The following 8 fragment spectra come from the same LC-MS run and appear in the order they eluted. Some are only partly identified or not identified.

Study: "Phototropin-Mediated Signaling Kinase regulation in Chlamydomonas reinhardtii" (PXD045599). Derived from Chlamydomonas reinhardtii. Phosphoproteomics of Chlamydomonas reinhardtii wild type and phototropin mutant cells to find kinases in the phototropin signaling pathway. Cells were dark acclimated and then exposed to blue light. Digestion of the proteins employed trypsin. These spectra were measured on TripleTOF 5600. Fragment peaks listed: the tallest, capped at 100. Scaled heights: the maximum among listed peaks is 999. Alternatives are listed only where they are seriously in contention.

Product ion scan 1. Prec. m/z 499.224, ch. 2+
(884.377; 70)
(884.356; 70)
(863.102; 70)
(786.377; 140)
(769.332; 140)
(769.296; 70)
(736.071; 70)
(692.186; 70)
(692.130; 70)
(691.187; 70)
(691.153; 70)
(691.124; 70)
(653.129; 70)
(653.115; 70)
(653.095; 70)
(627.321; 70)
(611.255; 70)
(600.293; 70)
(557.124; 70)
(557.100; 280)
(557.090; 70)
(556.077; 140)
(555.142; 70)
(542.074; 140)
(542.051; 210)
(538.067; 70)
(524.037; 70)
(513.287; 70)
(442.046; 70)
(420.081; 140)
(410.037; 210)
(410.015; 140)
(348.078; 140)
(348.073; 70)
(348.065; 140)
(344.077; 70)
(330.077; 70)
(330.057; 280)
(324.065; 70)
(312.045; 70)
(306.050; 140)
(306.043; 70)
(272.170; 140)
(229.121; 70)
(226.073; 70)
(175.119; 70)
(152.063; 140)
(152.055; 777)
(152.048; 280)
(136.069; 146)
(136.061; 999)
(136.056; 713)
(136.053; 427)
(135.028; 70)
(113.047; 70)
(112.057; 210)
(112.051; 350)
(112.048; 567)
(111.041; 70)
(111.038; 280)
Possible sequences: {"IDASGTT(+79.97)PR": 0.65, "IDASGT(+79.97)TPR": 0.20}
Same sequence; the site is what is uncertain.
Taxon: Chlamydomonas reinhardtii
Fragment annotation, assuming the first:
mz,ion
175.12,y1
229.12,b2
272.17,y2
513.29,y5-H3PO4
611.26,y5
769.33,y7
786.38,y8-H3PO4
884.36,y8

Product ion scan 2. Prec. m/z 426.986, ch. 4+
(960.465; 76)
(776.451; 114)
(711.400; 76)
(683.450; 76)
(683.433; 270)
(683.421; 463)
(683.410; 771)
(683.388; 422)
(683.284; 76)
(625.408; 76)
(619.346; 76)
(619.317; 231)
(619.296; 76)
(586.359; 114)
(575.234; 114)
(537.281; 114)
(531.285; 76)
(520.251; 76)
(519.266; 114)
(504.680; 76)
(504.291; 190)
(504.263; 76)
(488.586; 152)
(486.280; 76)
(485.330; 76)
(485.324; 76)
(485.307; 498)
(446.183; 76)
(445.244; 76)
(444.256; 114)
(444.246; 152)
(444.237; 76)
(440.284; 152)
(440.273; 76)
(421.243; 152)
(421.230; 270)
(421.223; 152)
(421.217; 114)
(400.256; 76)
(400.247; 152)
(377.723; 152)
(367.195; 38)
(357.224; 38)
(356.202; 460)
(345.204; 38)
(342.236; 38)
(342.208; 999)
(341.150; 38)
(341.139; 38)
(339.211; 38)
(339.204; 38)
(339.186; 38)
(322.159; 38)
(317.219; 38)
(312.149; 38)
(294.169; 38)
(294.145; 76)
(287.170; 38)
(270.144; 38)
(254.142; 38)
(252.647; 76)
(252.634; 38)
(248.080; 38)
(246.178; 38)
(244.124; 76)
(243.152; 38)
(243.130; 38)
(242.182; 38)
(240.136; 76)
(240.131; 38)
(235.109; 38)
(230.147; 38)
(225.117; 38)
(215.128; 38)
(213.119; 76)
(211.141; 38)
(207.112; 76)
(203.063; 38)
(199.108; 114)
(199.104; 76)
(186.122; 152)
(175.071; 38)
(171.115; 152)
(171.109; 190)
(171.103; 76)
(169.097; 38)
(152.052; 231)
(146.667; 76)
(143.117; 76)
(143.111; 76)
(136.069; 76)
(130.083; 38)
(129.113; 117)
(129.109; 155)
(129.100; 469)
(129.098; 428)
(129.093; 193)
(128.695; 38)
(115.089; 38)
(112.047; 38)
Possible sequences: {"LKSDDKELSGKPLM(+15.99)K": 0.90}
Formula: C73H129N19O25S | Taxon: Chlamydomonas reinhardtii
Fragment annotation:
mz,ion
242.18,b2
252.65,y4²⁺
294.15,y2
345.20,y6²⁺
421.23,y11³⁺
440.28,y4-CH4SO
444.25,b4
488.59,y13³⁺
504.29,y4
531.29,y14³⁺
537.28,b10²⁺
625.41,y6-CH4SO

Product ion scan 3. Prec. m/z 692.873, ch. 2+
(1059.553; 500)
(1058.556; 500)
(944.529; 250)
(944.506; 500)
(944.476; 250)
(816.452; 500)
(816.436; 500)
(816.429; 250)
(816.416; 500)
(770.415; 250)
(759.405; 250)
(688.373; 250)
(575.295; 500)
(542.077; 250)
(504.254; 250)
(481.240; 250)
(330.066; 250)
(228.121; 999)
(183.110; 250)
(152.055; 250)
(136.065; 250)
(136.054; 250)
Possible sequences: {"AGVVNGAGAIASAGNR": 0.90}
Formula: C56H97N21O20
Fragment annotation:
mz,ion
481.24,b6-NH3
504.25,y5
575.30,y6
688.37,y7
759.41,y8
816.43,y9
944.48,y11

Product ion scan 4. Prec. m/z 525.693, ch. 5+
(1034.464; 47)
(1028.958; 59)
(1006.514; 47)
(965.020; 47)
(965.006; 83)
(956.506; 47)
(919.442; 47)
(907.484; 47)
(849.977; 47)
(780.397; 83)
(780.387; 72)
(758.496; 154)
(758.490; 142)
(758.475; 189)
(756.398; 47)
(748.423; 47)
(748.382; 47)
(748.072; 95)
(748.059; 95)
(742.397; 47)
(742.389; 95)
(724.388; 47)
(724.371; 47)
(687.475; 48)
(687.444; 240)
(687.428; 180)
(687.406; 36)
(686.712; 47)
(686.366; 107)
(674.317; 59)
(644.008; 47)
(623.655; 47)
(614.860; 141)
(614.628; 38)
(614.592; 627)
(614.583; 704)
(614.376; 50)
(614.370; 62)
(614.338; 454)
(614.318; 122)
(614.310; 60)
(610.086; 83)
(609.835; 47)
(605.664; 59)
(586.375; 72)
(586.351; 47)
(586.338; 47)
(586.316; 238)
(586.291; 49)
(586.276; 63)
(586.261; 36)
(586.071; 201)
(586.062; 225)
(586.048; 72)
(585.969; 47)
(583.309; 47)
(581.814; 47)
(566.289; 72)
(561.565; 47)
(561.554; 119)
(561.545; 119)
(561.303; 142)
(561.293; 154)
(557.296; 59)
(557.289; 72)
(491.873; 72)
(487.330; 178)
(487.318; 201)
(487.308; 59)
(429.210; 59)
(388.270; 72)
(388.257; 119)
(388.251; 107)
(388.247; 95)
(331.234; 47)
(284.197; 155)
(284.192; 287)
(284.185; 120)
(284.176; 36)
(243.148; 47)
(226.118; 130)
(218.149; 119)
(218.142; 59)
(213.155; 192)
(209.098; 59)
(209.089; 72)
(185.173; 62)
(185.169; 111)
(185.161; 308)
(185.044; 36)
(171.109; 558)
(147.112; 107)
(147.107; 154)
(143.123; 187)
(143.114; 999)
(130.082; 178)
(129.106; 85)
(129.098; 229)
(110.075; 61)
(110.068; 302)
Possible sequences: {"AVIVANKDDGSSVRPYGHATVVGLAK": 0.90}
Formula: C115H190N34O36 | Taxon: Chlamydomonas reinhardtii
Fragment annotation:
mz,ion
147.11,y1
218.15,y2
284.20,b3
331.23,y3
388.26,y4
487.33,y5
686.37,y20³⁺
687.44,y7
724.37,y21³⁺
748.06,y22³⁺
758.48,y8
849.98,y17²⁺
907.48,y18²⁺
965.01,y19²⁺

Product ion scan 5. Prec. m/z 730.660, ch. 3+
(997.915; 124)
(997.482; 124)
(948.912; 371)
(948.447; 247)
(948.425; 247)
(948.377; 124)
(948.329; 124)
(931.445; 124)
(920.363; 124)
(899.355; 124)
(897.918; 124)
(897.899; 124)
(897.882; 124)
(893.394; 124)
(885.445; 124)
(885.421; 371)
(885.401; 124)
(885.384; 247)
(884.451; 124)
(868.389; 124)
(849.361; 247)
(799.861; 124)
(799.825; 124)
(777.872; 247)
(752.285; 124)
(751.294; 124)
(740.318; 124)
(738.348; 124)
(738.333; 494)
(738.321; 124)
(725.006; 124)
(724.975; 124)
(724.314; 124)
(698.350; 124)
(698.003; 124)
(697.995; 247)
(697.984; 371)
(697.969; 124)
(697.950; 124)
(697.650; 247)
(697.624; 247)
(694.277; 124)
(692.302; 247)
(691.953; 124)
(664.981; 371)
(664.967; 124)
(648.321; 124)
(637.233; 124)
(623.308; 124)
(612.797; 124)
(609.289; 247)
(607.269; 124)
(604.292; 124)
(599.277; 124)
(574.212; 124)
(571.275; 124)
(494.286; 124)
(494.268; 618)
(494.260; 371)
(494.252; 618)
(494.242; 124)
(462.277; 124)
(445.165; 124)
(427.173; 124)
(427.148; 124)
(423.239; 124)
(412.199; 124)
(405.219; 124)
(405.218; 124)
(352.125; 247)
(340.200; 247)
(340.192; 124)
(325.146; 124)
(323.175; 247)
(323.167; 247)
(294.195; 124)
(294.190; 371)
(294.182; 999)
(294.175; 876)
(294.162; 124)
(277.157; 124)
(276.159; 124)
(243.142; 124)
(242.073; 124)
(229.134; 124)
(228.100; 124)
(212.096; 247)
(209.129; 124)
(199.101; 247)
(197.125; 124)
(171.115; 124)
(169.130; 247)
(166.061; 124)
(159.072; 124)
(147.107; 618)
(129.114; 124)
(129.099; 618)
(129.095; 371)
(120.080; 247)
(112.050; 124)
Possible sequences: {"VPTGSDGGAGS(+79.97)PNKFEDAEFK": 0.70, "VPTGS(+79.97)DGGAGSPNKFEDAEFK": 0.15}
Same sequence; the site is what is uncertain.
Taxon: Chlamydomonas reinhardtii
Fragment annotation, assuming the first:
mz,ion
120.08,F immonium
197.13,b2
277.16,y2-NH3
294.18,y2
340.20,internal PNK
405.22,y3-H2O
494.26,y4
604.29,b14-H3PO4²⁺
609.29,y5
612.80,y10²⁺
697.62,y20³⁺
698.00,p-H3PO4³⁺
724.98,p-NH3³⁺
738.33,y6
799.86,b17-H3PO4²⁺
868.39,b11-H3PO4
885.40,y7
897.90,y18-H3PO4²⁺
948.43,y19-H3PO4²⁺

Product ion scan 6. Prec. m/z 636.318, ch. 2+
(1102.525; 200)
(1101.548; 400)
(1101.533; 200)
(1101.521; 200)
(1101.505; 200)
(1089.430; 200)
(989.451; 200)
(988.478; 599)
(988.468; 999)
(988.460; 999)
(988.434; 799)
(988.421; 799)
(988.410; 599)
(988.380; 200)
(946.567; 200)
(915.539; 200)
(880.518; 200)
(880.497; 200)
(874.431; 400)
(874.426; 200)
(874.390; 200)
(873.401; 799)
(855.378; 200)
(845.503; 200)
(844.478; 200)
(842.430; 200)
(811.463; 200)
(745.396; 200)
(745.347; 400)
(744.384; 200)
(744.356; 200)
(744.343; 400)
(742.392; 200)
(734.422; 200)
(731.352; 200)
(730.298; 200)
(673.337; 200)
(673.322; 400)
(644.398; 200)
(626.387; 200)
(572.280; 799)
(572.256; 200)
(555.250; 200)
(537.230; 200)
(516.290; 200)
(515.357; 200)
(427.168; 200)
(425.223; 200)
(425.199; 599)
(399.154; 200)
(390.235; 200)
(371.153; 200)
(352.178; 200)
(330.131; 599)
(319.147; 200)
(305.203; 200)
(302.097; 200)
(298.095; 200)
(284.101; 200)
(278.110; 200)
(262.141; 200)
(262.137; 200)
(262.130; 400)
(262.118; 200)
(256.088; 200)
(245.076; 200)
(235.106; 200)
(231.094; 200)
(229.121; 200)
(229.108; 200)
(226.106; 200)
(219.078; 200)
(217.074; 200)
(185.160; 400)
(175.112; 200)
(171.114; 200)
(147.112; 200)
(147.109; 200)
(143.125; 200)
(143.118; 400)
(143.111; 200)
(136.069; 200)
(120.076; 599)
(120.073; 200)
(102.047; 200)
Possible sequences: {"GLIDEATFYDK": 0.99}
Formula: C58H86N12O20
Fragment annotation:
mz,ion
143.12,a2
147.11,y1
171.11,b2
262.14,y2
425.20,y3
555.25,y4-NH3
572.28,y4
673.32,y5
744.36,y6
855.38,y7-H2O
873.40,y7
988.42,y8
1101.51,y9

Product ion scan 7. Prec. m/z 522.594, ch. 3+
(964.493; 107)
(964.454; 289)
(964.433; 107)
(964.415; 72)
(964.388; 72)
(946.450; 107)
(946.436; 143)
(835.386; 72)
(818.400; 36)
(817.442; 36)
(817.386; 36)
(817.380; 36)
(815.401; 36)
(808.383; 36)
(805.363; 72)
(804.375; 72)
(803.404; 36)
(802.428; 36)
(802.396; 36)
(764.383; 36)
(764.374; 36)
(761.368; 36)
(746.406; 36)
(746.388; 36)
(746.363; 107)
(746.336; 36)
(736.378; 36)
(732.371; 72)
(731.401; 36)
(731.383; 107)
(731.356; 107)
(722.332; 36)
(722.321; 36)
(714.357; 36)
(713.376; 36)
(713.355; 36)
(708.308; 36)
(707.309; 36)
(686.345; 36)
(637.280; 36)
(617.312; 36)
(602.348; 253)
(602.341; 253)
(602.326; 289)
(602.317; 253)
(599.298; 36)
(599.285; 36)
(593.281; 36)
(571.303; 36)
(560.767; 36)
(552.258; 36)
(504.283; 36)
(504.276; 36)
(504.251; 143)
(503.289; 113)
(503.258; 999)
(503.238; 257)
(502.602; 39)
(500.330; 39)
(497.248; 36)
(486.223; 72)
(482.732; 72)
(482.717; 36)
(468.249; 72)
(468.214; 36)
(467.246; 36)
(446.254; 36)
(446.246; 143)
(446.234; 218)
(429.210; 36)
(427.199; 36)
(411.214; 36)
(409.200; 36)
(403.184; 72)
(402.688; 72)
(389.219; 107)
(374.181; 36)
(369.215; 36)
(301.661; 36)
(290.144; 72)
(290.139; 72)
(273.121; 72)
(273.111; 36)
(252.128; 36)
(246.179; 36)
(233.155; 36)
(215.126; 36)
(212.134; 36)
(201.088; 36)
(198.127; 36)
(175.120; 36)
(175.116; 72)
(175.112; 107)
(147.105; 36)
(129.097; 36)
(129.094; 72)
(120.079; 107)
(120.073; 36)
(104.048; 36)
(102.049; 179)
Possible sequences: {"ELKDMFAEVGGVDR": 0.99}
Formula: C67H108N18O23S | Taxon: Chlamydomonas reinhardtii
Fragment annotation:
mz,ion
120.08,F immonium
175.12,y1
201.09,internal AE
252.13,y5²⁺
273.12,y2-NH3
290.14,y2
301.66,y6²⁺
389.22,y3
409.20,b7-H2O²⁺
429.21,y4-NH3
446.23,y4
468.25,b4-H2O
482.73,b8²⁺
486.22,y5-NH3
503.26,y5
552.26,b10-NH3²⁺
560.77,b10²⁺
599.29,b5-H2O
602.33,y6
713.36,y7-H2O
731.36,y7
746.36,b6-H2O
764.37,b6
802.40,y8
803.40,y8 isotope
817.39,b7-H2O
835.39,b7
946.44,b8-H2O
964.45,b8

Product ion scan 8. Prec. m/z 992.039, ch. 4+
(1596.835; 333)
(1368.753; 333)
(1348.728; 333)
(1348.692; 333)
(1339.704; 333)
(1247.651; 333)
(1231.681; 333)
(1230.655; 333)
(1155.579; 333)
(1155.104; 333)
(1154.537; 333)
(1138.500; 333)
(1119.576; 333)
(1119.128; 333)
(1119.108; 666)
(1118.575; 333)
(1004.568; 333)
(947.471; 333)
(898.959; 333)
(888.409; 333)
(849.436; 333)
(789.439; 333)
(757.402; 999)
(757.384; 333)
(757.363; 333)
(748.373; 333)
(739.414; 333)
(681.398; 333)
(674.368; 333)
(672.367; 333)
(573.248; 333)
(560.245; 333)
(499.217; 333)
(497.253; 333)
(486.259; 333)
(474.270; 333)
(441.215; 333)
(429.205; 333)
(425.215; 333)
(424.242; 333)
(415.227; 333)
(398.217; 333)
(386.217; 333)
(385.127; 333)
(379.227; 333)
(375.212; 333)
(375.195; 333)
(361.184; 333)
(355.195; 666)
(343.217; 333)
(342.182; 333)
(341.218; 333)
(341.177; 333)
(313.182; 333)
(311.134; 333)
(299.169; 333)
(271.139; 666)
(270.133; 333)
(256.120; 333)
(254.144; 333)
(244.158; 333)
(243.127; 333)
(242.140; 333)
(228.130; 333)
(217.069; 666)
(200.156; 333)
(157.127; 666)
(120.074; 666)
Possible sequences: {"AIEDTNLFVNILGSGLAGAAVAAVTTFTSENKDKEIER": 0.60}
Fragment annotation:
mz,ion
386.22,y6-H2O²⁺
429.21,b4
748.37,y12²⁺
757.38,b7
849.44,y14²⁺
898.96,y15²⁺
1119.11,y21²⁺
1230.66,b11
1247.65,y10
1348.69,y11
1596.84,y13